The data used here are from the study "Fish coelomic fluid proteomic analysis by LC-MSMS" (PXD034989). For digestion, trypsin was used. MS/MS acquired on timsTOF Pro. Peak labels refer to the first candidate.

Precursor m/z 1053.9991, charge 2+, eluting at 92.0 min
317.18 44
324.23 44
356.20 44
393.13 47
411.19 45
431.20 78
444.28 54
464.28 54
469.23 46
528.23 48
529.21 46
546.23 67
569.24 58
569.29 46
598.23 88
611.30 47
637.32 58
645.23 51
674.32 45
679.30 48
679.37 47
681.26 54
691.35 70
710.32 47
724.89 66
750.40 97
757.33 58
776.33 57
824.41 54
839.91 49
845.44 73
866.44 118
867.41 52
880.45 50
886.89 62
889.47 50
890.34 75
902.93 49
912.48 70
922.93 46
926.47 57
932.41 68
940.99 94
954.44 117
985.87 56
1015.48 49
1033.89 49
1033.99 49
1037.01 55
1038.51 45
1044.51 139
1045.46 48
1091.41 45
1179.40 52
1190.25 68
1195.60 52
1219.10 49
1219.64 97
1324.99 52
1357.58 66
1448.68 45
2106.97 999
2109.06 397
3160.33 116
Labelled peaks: 637.32 = y5, 750.40 = y6, 1448.68 = y12, 431.20 = b4, 546.23 = b5, 1357.58 = b12, 922.93 = y16-H2O++, 1045.46 = p-NH3++, 2106.97 = p
Possible peptides:
- MIADDLDDPEIELFEDVK (confidence 90%)
Formula: C92H143N19O35S
Precursor neutral mass: 2105.984 Da